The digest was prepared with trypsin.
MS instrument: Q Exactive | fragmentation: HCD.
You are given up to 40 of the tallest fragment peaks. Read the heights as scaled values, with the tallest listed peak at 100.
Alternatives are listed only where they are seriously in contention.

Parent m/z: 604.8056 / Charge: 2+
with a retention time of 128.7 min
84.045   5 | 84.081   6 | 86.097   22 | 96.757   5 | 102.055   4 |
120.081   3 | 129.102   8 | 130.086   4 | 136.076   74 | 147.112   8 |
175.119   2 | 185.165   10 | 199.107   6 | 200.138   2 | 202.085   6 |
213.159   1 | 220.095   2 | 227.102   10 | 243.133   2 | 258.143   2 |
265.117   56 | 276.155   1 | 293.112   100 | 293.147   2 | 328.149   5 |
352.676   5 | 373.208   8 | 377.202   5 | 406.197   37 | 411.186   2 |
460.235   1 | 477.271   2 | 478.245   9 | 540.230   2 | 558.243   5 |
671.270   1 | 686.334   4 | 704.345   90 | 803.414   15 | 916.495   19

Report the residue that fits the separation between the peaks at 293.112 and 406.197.
The interval measures 113.085 and matches leucine or isoleucine (L/I), residue mass 113.084.

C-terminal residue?
Lysine, symbol K.

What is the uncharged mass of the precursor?
Mass (neutral) 1207.597 Da, computed as (m/z − 1.00728) × 2.

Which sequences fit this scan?
YELVPETTEK, probability 0.99

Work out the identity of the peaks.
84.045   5 immonium E-H2O | 84.081   6 immonium K-NH3 | 86.097   22 immonium L/I | 96.757   5 ? | 102.055   4 immonium E |
120.081   3 ? | 129.102   8 y1-H2O | 130.086   4 y1-NH3 | 136.076   74 immonium Y | 147.112   8 y1 |
175.119   2 ? | 185.165   10 internal LV-CO | 199.107   6 internal PE-CO | 200.138   2 ? | 202.085   6 ? |
213.159   1 internal LV | 220.095   2 ? | 227.102   10 internal PE | 243.133   2 internal EL | 258.143   2 y2-H2O |
265.117   56 a2 | 276.155   1 y2 | 293.112   100 b2 | 293.147   2 ? | 328.149   5 internal PET |
352.676   5 y6++ | 373.208   8 ? | 377.202   5 y3 | 406.197   37 b3 | 411.186   2 ? |
460.235   1 y4-H2O | 477.271   2 ? | 478.245   9 y4 | 540.230   2 ? | 558.243   5 internal PETTE |
671.270   1 ? | 686.334   4 y6-H2O | 704.345   90 y6 | 803.414   15 y7 | 916.495   19 y8

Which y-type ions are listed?
y1, y2, y3, y4, y6, y7 and y8.